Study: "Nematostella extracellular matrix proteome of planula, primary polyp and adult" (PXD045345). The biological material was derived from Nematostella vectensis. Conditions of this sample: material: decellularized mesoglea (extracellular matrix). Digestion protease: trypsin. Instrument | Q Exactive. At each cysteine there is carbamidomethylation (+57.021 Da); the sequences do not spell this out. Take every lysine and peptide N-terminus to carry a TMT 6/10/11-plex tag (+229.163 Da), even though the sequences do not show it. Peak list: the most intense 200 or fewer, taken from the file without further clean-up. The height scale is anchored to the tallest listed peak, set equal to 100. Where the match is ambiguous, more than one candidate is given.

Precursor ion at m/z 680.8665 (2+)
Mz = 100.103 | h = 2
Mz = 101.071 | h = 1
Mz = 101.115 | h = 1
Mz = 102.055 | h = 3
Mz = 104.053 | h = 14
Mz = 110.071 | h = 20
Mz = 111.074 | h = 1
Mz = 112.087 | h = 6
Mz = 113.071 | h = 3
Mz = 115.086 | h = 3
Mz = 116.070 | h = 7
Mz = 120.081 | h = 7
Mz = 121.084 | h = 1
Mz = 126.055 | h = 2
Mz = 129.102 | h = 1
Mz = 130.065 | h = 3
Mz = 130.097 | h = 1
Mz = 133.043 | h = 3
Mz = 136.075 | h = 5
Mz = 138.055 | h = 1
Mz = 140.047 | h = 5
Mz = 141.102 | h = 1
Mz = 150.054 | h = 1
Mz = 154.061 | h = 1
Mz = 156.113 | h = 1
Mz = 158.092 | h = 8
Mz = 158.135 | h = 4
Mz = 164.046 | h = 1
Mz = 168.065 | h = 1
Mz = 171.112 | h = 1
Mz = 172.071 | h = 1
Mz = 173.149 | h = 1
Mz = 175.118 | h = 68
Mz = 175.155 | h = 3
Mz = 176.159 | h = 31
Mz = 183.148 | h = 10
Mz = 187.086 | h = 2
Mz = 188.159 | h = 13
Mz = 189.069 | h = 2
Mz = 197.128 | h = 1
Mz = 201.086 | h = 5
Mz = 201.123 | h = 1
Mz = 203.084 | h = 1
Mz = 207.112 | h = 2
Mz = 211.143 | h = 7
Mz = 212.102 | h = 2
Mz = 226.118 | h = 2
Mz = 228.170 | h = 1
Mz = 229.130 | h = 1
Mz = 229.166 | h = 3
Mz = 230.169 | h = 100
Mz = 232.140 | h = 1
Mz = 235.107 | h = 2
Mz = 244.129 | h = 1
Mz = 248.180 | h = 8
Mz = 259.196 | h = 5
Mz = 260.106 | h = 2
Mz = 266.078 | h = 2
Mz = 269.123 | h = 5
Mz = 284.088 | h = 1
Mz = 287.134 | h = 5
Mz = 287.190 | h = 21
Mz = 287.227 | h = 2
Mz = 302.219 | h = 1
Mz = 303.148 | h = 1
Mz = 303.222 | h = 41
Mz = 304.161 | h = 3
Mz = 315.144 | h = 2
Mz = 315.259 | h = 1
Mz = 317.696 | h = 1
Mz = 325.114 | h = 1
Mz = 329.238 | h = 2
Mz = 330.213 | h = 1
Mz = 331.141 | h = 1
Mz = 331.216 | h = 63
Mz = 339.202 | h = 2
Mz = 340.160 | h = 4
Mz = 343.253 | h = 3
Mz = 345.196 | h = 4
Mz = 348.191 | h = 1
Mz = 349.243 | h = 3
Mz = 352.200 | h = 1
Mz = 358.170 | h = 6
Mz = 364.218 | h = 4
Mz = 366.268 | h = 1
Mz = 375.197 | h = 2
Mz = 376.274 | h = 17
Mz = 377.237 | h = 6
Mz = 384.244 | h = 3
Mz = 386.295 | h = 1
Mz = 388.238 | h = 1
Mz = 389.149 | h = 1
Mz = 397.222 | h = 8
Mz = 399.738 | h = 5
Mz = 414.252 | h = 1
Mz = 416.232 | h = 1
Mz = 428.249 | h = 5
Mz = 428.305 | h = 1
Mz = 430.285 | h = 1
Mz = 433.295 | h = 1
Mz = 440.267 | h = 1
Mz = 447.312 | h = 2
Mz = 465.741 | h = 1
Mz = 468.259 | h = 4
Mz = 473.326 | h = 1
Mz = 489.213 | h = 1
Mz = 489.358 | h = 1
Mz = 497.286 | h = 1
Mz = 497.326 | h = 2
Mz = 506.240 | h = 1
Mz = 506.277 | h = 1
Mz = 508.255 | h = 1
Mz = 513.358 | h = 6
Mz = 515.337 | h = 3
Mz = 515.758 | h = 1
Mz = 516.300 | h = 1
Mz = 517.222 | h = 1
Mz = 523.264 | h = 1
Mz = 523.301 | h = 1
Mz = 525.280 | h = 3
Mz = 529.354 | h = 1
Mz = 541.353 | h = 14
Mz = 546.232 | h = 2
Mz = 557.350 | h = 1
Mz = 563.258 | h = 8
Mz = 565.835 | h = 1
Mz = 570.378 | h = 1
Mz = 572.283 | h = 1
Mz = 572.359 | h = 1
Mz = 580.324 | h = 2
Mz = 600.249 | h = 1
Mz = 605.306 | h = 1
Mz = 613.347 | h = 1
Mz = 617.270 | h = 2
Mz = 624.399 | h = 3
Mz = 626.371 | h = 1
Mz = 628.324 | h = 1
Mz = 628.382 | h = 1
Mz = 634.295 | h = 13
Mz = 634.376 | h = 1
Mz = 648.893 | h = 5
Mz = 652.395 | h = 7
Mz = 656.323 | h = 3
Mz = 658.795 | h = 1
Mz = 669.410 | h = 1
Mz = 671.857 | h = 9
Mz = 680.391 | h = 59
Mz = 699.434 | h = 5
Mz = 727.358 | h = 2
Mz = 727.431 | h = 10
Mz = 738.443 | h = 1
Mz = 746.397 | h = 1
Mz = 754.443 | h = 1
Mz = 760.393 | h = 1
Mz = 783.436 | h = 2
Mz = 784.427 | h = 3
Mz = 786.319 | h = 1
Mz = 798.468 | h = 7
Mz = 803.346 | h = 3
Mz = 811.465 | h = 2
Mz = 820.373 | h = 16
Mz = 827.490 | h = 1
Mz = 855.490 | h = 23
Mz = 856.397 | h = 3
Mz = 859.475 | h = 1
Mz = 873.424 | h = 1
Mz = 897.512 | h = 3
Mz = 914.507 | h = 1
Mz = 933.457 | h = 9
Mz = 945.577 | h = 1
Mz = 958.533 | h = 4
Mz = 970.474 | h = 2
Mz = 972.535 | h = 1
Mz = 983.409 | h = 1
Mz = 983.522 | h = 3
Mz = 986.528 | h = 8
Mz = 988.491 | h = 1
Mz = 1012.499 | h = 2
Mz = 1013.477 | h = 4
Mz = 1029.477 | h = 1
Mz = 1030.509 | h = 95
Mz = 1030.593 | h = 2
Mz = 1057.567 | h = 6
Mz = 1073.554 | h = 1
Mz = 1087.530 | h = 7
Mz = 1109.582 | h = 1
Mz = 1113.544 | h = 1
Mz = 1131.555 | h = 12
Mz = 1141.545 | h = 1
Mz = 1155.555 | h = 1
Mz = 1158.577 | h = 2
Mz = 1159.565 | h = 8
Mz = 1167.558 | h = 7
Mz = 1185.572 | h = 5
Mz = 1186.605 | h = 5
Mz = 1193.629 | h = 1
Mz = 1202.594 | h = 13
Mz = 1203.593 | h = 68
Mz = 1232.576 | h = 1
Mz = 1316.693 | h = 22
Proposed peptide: TPLWAGMAER
Confidence in the match: 99%
Molecular formula: C58[13C]4H98N15[15N]O16S; Calculated mass: 1359.7172 Da; Error: +0.9 ppm; Intensity explained: 53%; Backbone bonds with an ion: 9 of 9; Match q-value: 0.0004; Residues whose order the peaks leave open: none
Assigned peaks: 175.118 -> y1, 304.161 -> y2, 375.197 -> y3, 506.240 -> y4, 563.258 -> y5, 634.295 -> y6, 820.373 -> y7, 933.457 -> y8, 1030.509 -> y9, 515.758 -> y9++, 331.216 -> b1, 541.353 -> b3, 727.431 -> b4, 798.468 -> b5, 855.490 -> b6, 986.528 -> b7, 1057.567 -> b8, 1186.605 -> b9, 158.092 -> y1-NH3, 287.134 -> y2-NH3, 358.170 -> y3-NH3, 489.213 -> y4-NH3, 546.232 -> y5-NH3, 617.270 -> y6-NH3, 803.346 -> y7-NH3, 1012.499 -> y9-H2O, 1013.477 -> y9-NH3, 303.222 -> a1, 513.358 -> a3, 699.434 -> a4, 827.490 -> a6, 958.533 -> a7, 671.857 -> p-H2O++, 183.148 -> internal PL-CO, 189.069 -> internal GM, 201.086 -> internal AE, 203.084 -> internal MA, 211.143 -> internal PL, 260.106 -> internal AGM, 315.144 -> internal WAG, 331.141 -> internal AGMA, 389.149 -> internal GMAE, 397.222 -> internal PLW, 468.259 -> internal PLWA, 525.280 -> internal PLWAG, 656.323 -> internal PLWAGM, 102.055 -> E immonium, 104.053 -> M immonium, 112.087 -> R-NH3 immonium, 230.169 -> tag ion